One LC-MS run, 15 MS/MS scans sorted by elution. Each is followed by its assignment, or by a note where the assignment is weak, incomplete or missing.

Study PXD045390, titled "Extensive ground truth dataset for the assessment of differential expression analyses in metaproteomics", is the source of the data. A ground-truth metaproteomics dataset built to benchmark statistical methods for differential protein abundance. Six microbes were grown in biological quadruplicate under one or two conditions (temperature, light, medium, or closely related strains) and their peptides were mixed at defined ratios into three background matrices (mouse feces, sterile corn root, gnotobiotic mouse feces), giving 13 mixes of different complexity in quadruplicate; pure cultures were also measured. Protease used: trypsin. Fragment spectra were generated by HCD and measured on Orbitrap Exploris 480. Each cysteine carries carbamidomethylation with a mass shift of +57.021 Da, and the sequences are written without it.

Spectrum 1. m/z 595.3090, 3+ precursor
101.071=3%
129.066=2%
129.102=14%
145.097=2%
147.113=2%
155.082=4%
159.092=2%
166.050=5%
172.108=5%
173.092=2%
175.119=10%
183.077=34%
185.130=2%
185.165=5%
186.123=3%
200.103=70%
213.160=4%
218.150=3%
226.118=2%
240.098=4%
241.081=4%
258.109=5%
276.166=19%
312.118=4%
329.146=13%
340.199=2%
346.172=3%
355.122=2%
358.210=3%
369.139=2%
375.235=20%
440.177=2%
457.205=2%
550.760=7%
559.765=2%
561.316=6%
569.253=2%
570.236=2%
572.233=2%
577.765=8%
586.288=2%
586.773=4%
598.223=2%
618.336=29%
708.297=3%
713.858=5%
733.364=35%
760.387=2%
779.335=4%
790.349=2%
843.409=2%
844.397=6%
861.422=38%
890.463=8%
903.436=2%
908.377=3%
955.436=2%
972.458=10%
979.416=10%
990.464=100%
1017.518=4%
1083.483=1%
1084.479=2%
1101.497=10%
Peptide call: GTKAPQAAGVIHSDFER (confidence 0.90)
Modified residues: none; Intensity explained: 5%; Bonds covered: 5 of 16; Precursor neutral mass: 1782.905 Da
Interpreted peaks: {"imm. Q": 101.071, "y1": 175.119, "y3 2+": 226.118, "b4-H2O": 340.199, "b4": 358.210, "y13 2+": 713.858, "y6": 790.349, "y7": 903.436}
Probable second peptide in the scan: AQEQDGWVTR/2 at m/z 595.28, with b2 200.103, y2 276.166, b3 329.146, y3 375.235, b4 457.205, y4 561.316, b5 572.233, y5 618.336, y6 733.364, y7 861.422, y8 990.464

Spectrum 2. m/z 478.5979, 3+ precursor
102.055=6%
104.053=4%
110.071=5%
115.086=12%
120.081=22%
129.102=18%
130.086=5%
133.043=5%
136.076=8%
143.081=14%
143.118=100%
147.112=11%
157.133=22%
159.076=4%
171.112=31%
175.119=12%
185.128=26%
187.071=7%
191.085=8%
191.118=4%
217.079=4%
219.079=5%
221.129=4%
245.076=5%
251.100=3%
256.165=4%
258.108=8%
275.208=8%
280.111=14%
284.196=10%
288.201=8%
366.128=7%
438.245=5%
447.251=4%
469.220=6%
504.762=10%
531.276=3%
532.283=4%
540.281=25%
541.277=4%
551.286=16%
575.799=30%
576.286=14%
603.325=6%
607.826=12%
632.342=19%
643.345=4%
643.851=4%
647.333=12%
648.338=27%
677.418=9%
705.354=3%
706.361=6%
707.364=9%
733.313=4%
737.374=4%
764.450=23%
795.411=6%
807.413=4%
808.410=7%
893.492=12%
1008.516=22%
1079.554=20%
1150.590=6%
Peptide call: GLLAADESTSTIKK (confidence 0.99)
Modified residues: none; Intensity explained: 65%; Bonds covered: 9 of 13; Precursor neutral mass: 1432.772 Da
Interpreted peaks: {"imm. E": 102.055, "AA-CO internal": 115.086, "y1-H2O": 129.102, "y1-NH3": 130.086, "AA internal": 143.081, "a2": 143.118, "y1": 147.112, "LA-CO internal": 157.133, "AD-CO internal": 159.076, "b2": 171.112, "LA internal": 185.128, "AD internal": 187.071, "DE internal": 245.076, "LAA internal": 256.165, "AAD internal": 258.108, "y2": 275.208, "b3": 284.196, "y8-H2O 2+": 438.245, "y8 2+": 447.251, "y9 2+": 504.762, "y10-H2O 2+": 531.276, "y10 2+": 540.281, "y11 2+": 575.799, "y12 2+": 632.342, "y6": 677.418, "y7": 764.450, "y8": 893.492, "y9": 1008.516, "y10": 1079.554, "y11": 1150.590}

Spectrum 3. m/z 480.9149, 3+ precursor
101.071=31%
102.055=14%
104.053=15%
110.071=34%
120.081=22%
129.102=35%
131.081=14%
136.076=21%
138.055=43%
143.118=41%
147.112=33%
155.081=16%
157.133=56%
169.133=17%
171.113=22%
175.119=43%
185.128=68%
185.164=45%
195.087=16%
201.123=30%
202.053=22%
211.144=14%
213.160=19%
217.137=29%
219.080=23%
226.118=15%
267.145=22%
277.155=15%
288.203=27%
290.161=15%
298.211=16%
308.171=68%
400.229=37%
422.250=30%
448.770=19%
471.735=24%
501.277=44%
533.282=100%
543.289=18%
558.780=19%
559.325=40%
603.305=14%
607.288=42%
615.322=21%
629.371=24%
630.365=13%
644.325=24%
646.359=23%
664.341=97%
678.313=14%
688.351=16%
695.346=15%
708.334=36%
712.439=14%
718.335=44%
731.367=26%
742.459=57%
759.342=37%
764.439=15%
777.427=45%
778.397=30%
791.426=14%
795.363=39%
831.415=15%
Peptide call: HGIPQLSTGDM(ox)LR (confidence 0.99)
Modified residues: oxidation on M11; Intensity explained: 28%; Bonds covered: 8 of 12; Precursor neutral mass: 1439.723 Da
Interpreted peaks: {"imm. Q": 101.071, "imm. M": 104.053, "imm. H": 110.071, "y1": 175.119, "b2": 195.087, "b5 2+": 267.145, "y2": 288.203, "b3-H2O": 290.161, "b3": 308.171, "b5": 533.282, "y5-CH4SO": 543.289, "y5": 607.288, "y6": 708.334, "y7-CH4SO": 731.367, "y7": 795.363}

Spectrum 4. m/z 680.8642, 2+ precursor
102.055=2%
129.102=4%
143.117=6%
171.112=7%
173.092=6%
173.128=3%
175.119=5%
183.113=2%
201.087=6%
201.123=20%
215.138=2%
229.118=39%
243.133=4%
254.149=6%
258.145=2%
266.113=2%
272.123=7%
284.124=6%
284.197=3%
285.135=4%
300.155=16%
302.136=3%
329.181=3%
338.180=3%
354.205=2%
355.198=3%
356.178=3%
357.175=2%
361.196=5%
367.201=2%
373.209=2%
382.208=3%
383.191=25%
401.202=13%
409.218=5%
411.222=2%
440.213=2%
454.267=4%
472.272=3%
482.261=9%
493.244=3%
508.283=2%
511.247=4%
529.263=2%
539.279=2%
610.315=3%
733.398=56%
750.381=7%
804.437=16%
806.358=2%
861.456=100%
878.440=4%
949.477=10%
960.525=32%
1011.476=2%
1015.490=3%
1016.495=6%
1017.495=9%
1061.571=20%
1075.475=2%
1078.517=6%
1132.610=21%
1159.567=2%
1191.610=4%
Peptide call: VEATVGAPQVAYR (confidence 0.99)
Modified residues: none; Intensity explained: 74%; Bonds covered: 10 of 12; Precursor neutral mass: 1359.714 Da
Interpreted peaks: {"imm. E": 102.055, "AT internal": 173.092, "y1": 175.119, "EA internal": 201.087, "a2": 201.123, "b2": 229.118, "TVG internal": 258.145, "EAT-H2O internal": 284.124, "b3": 300.155, "EAT internal": 302.136, "ATVG internal": 329.181, "y2": 338.180, "y6 2+": 367.201, "a4": 373.209, "b4-H2O": 383.191, "b4": 401.202, "y3": 409.218, "b5-H2O": 482.261, "y4": 508.283, "b6-H2O": 539.279, "b7-H2O": 610.315, "y6": 733.398, "y7": 804.437, "y8": 861.456, "y9": 960.525, "y10": 1061.571, "y11": 1132.610}
Probable second peptide in the scan: AVLEAQGSIMTNK/2 at m/z 681.36, with b2 171.112, b3 284.197, y4 493.244, y7 750.381, y8 878.440, y9 949.477, y10 1078.517

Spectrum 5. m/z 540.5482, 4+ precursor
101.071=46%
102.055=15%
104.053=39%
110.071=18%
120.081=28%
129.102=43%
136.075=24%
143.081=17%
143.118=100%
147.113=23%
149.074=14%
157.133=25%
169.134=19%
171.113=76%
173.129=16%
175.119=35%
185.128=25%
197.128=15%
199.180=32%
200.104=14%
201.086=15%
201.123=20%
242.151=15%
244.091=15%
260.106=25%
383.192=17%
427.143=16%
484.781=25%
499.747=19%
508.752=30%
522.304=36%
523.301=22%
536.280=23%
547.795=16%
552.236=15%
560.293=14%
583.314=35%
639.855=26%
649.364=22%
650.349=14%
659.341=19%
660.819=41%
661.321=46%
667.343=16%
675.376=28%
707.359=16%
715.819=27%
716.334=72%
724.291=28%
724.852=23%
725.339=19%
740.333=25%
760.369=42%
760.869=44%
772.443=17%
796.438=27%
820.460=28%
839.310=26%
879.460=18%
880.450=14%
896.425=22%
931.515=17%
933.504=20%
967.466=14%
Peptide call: IINEPTAAAIAYGLDKKGGEK (confidence 0.90)
Modified residues: none; Intensity explained: 17%; Bonds covered: 6 of 20; Precursor neutral mass: 2158.164 Da
Interpreted peaks: {"imm. E": 102.055, "y1-H2O": 129.102, "imm. Y": 136.075, "y1": 147.113, "a2": 199.180, "y10 2+": 547.795, "y11 2+": 583.314, "y12 2+": 639.855, "b6-H2O": 650.349, "y13 2+": 675.376, "y9": 931.515, "b19-H2O 2+": 933.504}

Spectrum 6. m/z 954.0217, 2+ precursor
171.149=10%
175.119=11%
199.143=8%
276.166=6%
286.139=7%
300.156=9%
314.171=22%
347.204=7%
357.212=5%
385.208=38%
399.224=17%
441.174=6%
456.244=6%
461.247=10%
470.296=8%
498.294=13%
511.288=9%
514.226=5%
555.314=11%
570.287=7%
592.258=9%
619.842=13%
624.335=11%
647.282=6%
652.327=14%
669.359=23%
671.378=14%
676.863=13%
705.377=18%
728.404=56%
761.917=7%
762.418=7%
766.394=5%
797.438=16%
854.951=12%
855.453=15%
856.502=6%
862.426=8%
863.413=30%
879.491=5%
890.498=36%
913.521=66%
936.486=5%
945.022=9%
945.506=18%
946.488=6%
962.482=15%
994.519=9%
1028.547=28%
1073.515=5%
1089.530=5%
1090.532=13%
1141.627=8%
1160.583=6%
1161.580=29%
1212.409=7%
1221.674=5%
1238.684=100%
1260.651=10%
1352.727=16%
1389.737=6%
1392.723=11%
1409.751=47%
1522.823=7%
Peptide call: VVDALGNPIDGKGPINATR (confidence 0.99)
Modified residues: none; Intensity explained: 75%; Bonds covered: 16 of 18; Precursor neutral mass: 1906.029 Da
Interpreted peaks: {"a2": 171.149, "y1": 175.119, "b2": 199.143, "y2": 276.166, "VDA internal": 286.139, "DAL internal": 300.156, "b3": 314.171, "y3": 347.204, "a4": 357.212, "b4": 385.208, "VDAL internal": 399.224, "y4": 461.247, "a5": 470.296, "b5": 498.294, "PIDGK internal": 511.288, "b6": 555.314, "y12 2+": 619.842, "b7-NH3": 652.327, "b7": 669.359, "y6": 671.378, "y13 2+": 676.863, "y14 2+": 705.377, "y7": 728.404, "y15 2+": 761.917, "y15 2+ isotope": 762.418, "y16 2+": 797.438, "y17 2+": 854.951, "y17 2+ isotope": 855.453, "y8": 856.502, "b9": 879.491, "y9": 913.521, "parent-H2O 2+": 945.022, "parent-NH3 2+": 945.506, "b10": 994.519, "y10": 1028.547, "y11": 1141.627, "y12": 1238.684, "y13": 1352.727, "y14-NH3": 1392.723, "y14": 1409.751, "y15": 1522.823}

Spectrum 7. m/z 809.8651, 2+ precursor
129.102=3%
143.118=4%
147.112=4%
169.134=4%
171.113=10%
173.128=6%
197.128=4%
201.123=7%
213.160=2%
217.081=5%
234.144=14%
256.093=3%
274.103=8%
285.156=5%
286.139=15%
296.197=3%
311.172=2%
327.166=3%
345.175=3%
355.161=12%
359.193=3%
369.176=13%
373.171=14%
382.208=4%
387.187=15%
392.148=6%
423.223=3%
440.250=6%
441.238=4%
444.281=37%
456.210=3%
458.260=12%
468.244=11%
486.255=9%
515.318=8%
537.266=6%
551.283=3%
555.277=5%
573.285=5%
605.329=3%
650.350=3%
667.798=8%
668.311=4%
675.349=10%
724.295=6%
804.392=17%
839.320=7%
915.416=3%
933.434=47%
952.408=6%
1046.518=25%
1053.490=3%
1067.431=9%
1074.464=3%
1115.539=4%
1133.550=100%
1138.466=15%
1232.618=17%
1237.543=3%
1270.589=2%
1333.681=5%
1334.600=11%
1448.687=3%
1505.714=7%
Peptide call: VANPVADLDGDEM(ox)TR (confidence 0.90)
Modified residues: oxidation on M13; Intensity explained: 15%; Bonds covered: 8 of 14; Precursor neutral mass: 1617.716 Da
Interpreted peaks: {"a2": 143.118, "b2": 171.113, "b3": 285.156, "b4": 382.208, "y12 2+": 667.798, "y6": 724.295, "y7": 839.320, "y8": 952.408, "y9": 1067.431, "y10-CH4SO": 1074.464, "y10": 1138.466, "y11": 1237.543, "y12-CH4SO": 1270.589, "y12": 1334.600}
Probable second peptide in the scan: IGDTVSIEECAPISK/2 at m/z 809.90, with y1 147.112, y2 234.144, b3 286.139, b4 387.187, y4 444.281, b5 486.255, y5 515.318, b6 573.285, y6 675.349, y7 804.392, y8 933.434, y9 1046.518, y10 1133.550, y11 1232.618, y13 1448.687, y14 1505.714

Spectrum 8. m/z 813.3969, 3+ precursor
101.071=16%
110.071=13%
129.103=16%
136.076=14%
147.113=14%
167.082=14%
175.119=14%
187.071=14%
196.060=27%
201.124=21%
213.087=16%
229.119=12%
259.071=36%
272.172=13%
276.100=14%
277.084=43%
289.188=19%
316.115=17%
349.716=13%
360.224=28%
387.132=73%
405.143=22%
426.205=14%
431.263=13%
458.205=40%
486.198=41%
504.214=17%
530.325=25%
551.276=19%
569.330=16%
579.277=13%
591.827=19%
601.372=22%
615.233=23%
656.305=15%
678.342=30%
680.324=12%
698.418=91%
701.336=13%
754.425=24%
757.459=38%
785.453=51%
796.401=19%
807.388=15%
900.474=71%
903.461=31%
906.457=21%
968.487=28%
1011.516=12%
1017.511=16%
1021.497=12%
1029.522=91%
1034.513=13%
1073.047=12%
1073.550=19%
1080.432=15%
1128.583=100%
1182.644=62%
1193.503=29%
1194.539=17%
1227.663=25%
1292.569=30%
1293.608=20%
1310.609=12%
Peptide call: EM(ox)QVEPAHCLVVEDSPAGIAAAK (confidence 0.50); else EM(ox)QVEPAHCIVVEDSPAGIAAAK (confidence 0.50)
I/L variants: identical fragment masses.
Precursor neutral mass: 2437.169 Da
Interpreted peaks for the leading candidate: {"imm. Q": 101.071, "imm. H": 110.071, "y1-H2O": 129.103, "y1": 147.113, "y2-NH3": 201.124, "b2-CH4SO": 213.087, "VE internal": 229.119, "b2-H2O": 259.071, "M(ox)Q internal": 276.100, "b2": 277.084, "y3": 289.188, "y8 2+": 349.716, "y4": 360.224, "b3-H2O": 387.132, "b3": 405.143, "b4-H2O": 486.198, "b4": 504.214, "y6": 530.325, "y7": 601.372, "b5-H2O": 615.233, "PAHCLV internal": 678.342, "y8": 698.418, "y9": 785.453, "parent-H2O 3+": 807.388, "y10": 900.474, "y18 2+": 903.461, "y11-H2O": 1011.516, "y20 2+": 1017.511, "y11": 1029.522, "y21-NH3 2+": 1073.047, "y21-NH3 2+ isotope": 1073.550, "b9-H2O": 1080.432, "y12": 1128.583, "b10-H2O": 1193.503, "y13": 1227.663, "b11-H2O": 1292.569, "b11": 1310.609}

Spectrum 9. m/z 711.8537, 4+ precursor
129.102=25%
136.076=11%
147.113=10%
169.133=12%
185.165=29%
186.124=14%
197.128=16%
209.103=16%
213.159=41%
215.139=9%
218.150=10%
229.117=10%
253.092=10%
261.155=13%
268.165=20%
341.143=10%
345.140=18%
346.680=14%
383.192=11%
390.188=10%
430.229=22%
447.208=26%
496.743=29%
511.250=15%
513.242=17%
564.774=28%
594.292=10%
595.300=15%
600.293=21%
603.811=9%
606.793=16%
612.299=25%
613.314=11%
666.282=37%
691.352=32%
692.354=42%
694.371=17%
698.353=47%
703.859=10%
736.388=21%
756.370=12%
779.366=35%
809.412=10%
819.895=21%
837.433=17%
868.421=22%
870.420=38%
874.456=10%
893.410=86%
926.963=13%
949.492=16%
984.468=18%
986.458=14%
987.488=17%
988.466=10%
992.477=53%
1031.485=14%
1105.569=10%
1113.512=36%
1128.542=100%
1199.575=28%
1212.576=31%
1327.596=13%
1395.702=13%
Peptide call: AHVDGEGINVLTGADPVAPYGGAAVHDNK (confidence 0.99)
Modified residues: none; Intensity explained: 66%; Bonds covered: 15 of 28; Precursor neutral mass: 2843.386 Da
Interpreted peaks: {"y1-H2O": 129.102, "imm. Y": 136.076, "y1": 147.113, "PV-CO internal": 169.133, "VL-CO internal": 185.165, "PV internal": 197.128, "b2": 209.103, "VL internal": 213.159, "LT internal": 215.139, "HD internal": 253.092, "y2": 261.155, "PVA internal": 268.165, "GADP internal": 341.143, "TGAD internal": 345.140, "ADPV internal": 383.192, "b8 2+": 390.188, "b9 2+": 447.208, "b10 2+": 496.743, "y4": 513.242, "y11 2+": 564.774, "b12-NH3 2+": 595.300, "y12 2+": 600.293, "b12 2+": 603.811, "b7": 666.282, "y14 2+": 698.353, "b8": 779.366, "y17 2+": 819.895, "y9": 868.421, "y18 2+": 870.420, "b9": 893.410, "y19 2+": 926.963, "b10": 992.477, "y10": 1031.485, "b11": 1105.569, "y11": 1128.542, "y12": 1199.575, "y14": 1395.702}

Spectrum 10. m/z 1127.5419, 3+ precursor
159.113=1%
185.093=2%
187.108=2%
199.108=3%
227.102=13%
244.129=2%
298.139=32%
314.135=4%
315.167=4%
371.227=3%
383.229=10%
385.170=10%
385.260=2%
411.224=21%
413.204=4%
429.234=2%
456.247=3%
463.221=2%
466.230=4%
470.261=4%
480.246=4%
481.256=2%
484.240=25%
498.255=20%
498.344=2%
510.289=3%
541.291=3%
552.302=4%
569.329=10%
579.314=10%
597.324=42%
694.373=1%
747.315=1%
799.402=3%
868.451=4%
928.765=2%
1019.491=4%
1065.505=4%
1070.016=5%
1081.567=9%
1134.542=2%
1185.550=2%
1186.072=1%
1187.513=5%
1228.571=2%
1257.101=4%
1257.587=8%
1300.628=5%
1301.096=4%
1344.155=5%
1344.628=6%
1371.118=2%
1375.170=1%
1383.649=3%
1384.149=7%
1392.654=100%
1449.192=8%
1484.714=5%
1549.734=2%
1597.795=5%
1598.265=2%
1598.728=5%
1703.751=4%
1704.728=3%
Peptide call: VSPEALPSSGSTETPVEDSLNSDGRPAGEELPR (confidence 0.90)
Modified residues: none; Intensity explained: 75%; Bonds covered: 14 of 32; Protein match: Uncharacterized protein (pRL100147, Q1M805); Species: Rhizobium johnstonii; Precursor neutral mass: 3379.604 Da
Interpreted peaks: {"a2": 159.113, "SP internal": 185.093, "b2": 187.108, "TP internal": 199.108, "PE internal": 227.102, "PEA internal": 298.139, "SPE internal": 314.135, "SLN internal": 315.167, "SPEA internal": 385.170, "y3": 385.260, "PEAL internal": 411.224, "b4": 413.204, "a5": 456.247, "b5-H2O": 466.230, "b5": 484.240, "y10 2+": 541.291, "a6": 569.329, "b6-H2O": 579.314, "b6": 597.324, "b7": 694.373, "y15 2+": 799.402, "b9": 868.451, "y19 2+": 1019.491, "y31 3+": 1065.505, "y20 2+": 1070.016, "y10": 1081.567, "y21 2+": 1134.542, "y23 2+": 1228.571, "b25 2+": 1257.101, "y27-H2O 2+": 1383.649, "y27-NH3 2+": 1384.149, "y27 2+": 1392.654, "y28 2+": 1449.192, "y29 2+": 1484.714, "y15": 1597.795}

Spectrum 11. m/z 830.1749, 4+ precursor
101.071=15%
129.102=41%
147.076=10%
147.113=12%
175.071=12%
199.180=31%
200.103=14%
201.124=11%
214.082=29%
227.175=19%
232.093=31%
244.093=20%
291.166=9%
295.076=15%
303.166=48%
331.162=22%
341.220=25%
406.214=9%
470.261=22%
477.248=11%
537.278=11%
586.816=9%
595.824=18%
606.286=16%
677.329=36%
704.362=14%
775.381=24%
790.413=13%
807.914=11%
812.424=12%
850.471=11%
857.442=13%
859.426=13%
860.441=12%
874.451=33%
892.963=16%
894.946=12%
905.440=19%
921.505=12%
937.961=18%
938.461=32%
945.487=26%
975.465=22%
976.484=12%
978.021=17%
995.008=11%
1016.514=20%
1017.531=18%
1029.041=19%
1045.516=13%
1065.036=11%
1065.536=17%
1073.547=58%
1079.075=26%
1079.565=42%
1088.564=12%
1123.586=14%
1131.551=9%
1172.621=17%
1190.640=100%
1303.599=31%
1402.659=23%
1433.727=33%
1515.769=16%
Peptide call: KISTSEEVAQVGTISANGDKQVGLDIAEAMQK (confidence 0.90)
Modified residues: none; Intensity explained: 32%; Bonds covered: 13 of 31; Precursor neutral mass: 3316.670 Da
Interpreted peaks: {"imm. Q": 101.071, "y1-H2O": 129.102, "y1": 147.113, "y3": 406.214, "y4": 477.248, "b10 2+": 537.278, "b11 2+": 586.816, "y5": 606.286, "y6": 677.329, "b7": 775.381, "y7": 790.413, "b8": 874.451, "y8": 905.440, "y18 2+": 937.961, "y18 2+ isotope": 938.461, "b9": 945.487, "y21-NH3 2+": 1065.036, "y21-NH3 2+ isotope": 1065.536, "b10": 1073.547, "b11": 1172.621}

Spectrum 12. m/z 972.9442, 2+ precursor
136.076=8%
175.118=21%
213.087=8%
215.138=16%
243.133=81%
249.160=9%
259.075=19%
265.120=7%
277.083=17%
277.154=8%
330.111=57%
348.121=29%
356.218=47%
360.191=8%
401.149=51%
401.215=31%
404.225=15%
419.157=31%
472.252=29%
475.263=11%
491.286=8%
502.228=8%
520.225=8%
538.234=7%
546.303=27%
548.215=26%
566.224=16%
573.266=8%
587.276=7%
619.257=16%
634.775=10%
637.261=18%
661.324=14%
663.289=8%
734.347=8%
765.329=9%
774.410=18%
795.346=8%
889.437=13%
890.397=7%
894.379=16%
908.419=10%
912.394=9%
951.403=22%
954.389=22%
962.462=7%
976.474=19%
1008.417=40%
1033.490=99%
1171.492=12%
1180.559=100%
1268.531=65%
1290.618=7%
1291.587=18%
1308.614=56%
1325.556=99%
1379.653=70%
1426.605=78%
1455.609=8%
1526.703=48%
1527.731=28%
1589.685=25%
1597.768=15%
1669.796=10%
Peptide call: EM(ox)AAFAQFGSDLDAATQR (confidence 0.99)
Modified residues: oxidation on M2; Intensity explained: 58%; Bonds covered: 16 of 17; Precursor neutral mass: 1943.874 Da
Interpreted peaks: {"y1": 175.118, "b2-CH4SO": 213.087, "b2-H2O": 259.075, "b2": 277.083, "b3-H2O": 330.111, "b3": 348.121, "b4-H2O": 401.149, "y3": 404.225, "b4": 419.157, "y4": 475.263, "b5-CH4SO": 502.228, "a5": 538.234, "y5": 546.303, "b5-H2O": 548.215, "b5": 566.224, "b6-CH4SO": 573.266, "b6-H2O": 619.257, "b6": 637.261, "y6": 661.324, "b7": 765.329, "y7": 774.410, "y8": 889.437, "b8-H2O": 894.379, "y17 2+": 908.419, "b8": 912.394, "b9-H2O": 951.403, "y9": 976.474, "y10": 1033.490, "b11": 1171.492, "y11": 1180.559, "y12-H2O": 1290.618, "y12-NH3": 1291.587, "y12": 1308.614, "y13": 1379.653, "y14": 1526.703, "y15": 1597.768}
Probable second peptide in the scan: IELYTGPYGGCFDAPER/2 at m/z 972.94, with b2 243.133, b3 356.218, y3 401.215, y4 472.252, y5 587.276, y6 734.347, y9 1008.417, y11 1268.531, y12 1325.556, y13 1426.605

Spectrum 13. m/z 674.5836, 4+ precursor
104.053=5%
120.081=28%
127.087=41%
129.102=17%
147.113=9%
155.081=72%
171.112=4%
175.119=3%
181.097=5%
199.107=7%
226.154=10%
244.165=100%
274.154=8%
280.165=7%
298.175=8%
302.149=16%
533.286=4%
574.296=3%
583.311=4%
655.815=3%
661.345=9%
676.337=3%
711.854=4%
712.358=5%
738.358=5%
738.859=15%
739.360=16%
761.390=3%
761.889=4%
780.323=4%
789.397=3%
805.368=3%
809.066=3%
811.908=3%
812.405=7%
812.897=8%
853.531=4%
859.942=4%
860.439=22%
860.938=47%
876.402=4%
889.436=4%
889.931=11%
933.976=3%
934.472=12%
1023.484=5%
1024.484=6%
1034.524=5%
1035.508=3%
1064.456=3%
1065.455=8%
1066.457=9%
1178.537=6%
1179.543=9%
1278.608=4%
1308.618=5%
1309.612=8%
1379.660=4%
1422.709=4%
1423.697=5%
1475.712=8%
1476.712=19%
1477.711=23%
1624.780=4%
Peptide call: DGVSVAKEIELEDKFENMGAQMVR (confidence 0.60); else another sequence or form (confidence 0.40)
Precursor neutral mass: 2694.305 Da
Interpreted peaks: {"imm. M": 104.053, "imm. F": 120.081, "y1": 175.119, "y4": 533.286, "y11 2+": 655.815, "y6": 661.345, "y15-H2O 2+": 889.931}

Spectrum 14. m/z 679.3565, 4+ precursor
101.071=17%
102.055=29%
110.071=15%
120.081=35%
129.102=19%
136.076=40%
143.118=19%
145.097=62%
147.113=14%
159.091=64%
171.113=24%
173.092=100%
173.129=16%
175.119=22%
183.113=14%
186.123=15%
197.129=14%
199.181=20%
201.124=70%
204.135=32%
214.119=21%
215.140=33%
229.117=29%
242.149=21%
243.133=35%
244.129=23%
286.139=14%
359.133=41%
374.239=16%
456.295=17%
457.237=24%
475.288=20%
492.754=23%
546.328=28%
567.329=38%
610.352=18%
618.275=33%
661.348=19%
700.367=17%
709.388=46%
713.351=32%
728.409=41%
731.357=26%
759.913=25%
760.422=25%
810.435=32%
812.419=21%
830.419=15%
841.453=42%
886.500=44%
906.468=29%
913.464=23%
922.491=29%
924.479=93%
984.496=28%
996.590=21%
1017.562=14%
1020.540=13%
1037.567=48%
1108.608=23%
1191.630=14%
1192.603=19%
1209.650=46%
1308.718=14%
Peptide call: DLGWDPSIVNVNGGAIAIGHPIGASGAR (confidence 0.90)
Modified residues: none; Intensity explained: 21%; Bonds covered: 7 of 27; Precursor neutral mass: 2713.397 Da
Interpreted peaks: {"imm. H": 110.071, "imm. W": 159.091, "y1": 175.119, "a2": 201.124, "b2": 229.117, "b3": 286.139, "y13 2+": 610.352, "y8": 728.409, "y17 2+": 759.913, "y17 2+ isotope": 760.422, "y25 3+": 810.435, "y10": 922.491, "y11-H2O": 1017.562}

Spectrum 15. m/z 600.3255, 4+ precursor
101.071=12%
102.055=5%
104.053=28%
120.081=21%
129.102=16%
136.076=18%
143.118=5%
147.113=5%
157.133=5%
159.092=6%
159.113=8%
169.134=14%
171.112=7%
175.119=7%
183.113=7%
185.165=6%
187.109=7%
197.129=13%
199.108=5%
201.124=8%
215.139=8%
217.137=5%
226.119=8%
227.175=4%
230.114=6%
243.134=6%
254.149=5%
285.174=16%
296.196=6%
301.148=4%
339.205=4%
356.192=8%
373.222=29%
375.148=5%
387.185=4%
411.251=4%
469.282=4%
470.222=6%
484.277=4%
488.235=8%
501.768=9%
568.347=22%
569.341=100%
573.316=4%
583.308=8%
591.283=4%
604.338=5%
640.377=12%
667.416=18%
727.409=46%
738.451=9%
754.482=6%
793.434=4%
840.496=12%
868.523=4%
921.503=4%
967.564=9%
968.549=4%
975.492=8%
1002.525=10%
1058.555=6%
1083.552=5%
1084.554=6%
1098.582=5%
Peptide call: SGKPVVVATQMLESMISAPVPTR (confidence 0.99)
Modified residues: none; Intensity explained: 66%; Bonds covered: 13 of 22; Precursor neutral mass: 2397.273 Da
Interpreted peaks: {"imm. Q": 101.071, "imm. E": 102.055, "imm. M": 104.053, "VA-CO internal": 143.118, "PV-CO internal": 169.134, "VA internal": 171.112, "y1": 175.119, "IS-H2O internal": 183.113, "PV internal": 197.129, "PT internal": 199.108, "IS internal": 201.124, "LE-CO internal": 215.139, "TQ internal": 230.114, "LE internal": 243.134, "y5 2+": 285.174, "PVV internal": 296.196, "y3-NH3": 356.192, "y3": 373.222, "b9-H2O 2+": 411.251, "b5": 469.282, "b10 2+": 484.277, "b6": 568.347, "y5": 569.341, "y6": 640.377, "b7": 667.416, "y7": 727.409, "b8": 738.451, "y8": 840.496, "b10": 967.564, "y10": 1058.555, "b11": 1098.582}